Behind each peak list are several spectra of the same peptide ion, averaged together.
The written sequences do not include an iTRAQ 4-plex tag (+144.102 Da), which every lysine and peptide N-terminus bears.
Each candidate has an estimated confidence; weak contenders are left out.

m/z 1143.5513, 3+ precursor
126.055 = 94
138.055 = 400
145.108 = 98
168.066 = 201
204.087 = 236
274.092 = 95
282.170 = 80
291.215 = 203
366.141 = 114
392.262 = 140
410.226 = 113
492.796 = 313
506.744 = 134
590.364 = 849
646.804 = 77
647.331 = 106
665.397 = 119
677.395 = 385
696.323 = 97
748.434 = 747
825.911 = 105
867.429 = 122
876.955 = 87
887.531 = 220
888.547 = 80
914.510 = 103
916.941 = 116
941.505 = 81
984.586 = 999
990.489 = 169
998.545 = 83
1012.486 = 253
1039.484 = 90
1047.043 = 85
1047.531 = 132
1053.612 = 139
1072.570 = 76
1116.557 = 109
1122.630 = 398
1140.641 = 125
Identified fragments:
291.215	y1
392.262	y2
590.364	y4
677.395	y5
887.531	y7
984.586	y8
492.796	y8^2+
282.170	b1
410.226	b2
665.397	b4
696.323	b10^2+
1039.484	b16^2+
1053.612	y9-H3PO4
1140.641	y10-H3PO4
748.434	b5-H3PO4
1012.486	b7-H3PO4
506.744	b7-H3PO4^2+
647.331	b10-H3PO4^2+
825.911	b13-H3PO4^2+
990.489	b16-H3PO4^2+
145.108	tag ion
888.547	y7 iso1
Best candidate: HQVRT(ph)PS(ph)PLALEDTVELSS(ph)PPLSPTTK
ID confidence: firm, 98%
Mods: phosphorylation on T5, phosphorylation on S7 and phosphorylation on S19
Cleavages seen: 11 of 26
Taxon: Mus musculus
Order taken from the database: V3-R4, T5-A10, L11-E16, L17-S19, P21-L22, P24-T25

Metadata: The analysed material came from Mus musculus. Fragmented using HCD.